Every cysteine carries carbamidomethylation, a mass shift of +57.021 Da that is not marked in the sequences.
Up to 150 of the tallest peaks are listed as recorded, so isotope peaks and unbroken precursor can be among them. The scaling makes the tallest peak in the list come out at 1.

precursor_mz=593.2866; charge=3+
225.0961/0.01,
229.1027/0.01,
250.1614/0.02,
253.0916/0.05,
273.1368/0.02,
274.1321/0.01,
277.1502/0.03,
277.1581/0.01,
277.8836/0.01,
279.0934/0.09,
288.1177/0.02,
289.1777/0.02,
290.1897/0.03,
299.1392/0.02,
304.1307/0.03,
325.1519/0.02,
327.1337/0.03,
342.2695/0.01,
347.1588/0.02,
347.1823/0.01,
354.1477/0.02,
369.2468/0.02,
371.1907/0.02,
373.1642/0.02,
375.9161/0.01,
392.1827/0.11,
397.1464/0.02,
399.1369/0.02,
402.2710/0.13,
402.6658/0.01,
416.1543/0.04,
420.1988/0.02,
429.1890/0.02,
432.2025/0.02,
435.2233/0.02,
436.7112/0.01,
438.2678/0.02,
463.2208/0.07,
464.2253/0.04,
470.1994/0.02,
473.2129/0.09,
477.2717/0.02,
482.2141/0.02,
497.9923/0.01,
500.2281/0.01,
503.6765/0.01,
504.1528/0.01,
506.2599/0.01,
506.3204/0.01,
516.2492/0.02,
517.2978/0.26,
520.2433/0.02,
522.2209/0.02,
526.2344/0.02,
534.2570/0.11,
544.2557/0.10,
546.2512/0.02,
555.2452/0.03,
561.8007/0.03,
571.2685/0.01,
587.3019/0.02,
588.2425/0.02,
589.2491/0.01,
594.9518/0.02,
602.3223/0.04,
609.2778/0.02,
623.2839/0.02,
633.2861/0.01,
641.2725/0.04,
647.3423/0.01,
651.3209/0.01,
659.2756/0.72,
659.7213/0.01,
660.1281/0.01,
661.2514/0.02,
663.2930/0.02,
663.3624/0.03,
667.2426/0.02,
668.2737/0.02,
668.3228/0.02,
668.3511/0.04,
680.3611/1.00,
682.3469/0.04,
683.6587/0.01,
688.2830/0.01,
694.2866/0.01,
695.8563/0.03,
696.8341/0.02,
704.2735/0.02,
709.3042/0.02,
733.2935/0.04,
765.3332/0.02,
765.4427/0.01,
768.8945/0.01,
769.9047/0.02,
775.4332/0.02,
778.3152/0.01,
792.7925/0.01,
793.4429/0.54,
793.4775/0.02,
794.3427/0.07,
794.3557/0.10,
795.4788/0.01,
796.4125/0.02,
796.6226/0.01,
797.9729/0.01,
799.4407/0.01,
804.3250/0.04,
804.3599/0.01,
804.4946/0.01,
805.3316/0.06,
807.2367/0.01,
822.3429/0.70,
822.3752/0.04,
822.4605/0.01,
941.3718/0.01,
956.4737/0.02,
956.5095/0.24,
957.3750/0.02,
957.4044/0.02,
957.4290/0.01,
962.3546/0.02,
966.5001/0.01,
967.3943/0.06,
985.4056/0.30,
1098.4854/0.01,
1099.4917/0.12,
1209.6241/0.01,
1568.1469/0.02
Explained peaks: {"402.27": "y(4)+", "517.30": "y(5)+", "680.36": "y(6)+", "793.44": "y(7)+", "956.51": "y(8)+", "225.10": "b(2)+", "473.21": "b(4)+", "544.26": "b(5)+", "659.28": "b(6)+", "822.34": "b(7)+", "985.41": "b(8)+", "1098.49": "b(9)+", "775.43": "y(7)-H2O+", "526.23": "b(5)-H2O+", "641.27": "b(6)-H2O+", "804.33": "b(7)-H2O+", "402.67": "b(7)-H2O++", "967.39": "b(8)-H2O+", "794.34": "a(7)+", "957.40": "a(8)+", "288.12": "int. TAD", "299.14": "int. YY-CO", "327.13": "int. YY", "371.19": "int. DIAA", "392.18": "int. LYD", "463.22": "int. YDIA", "555.25": "int. DYYL", "464.23": "int. YDIA isotope"}
Candidate: HSFTADYYLYDIAAK
Probability: 0.99
Modifications: none
Theoretical neutral mass: 1776.8359 Da
Error: +1.2 ppm
Cleavages seen: 9 of 14
Protein: Dipeptidyl-peptidase-4 (SAMN05444388_101522, A0A1M5GQZ5)
Protein positions: 115-129
Species: Flavobacterium johnsoniae
Precursor neutral mass: 1776.838 Da

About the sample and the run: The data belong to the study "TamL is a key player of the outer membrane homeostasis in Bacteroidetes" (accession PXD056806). Sample from Flavobacterium johnsoniae. Experimental condition: medium: CYE medium. Digestion: trypsin. The measurements were made on timsTOF Pro.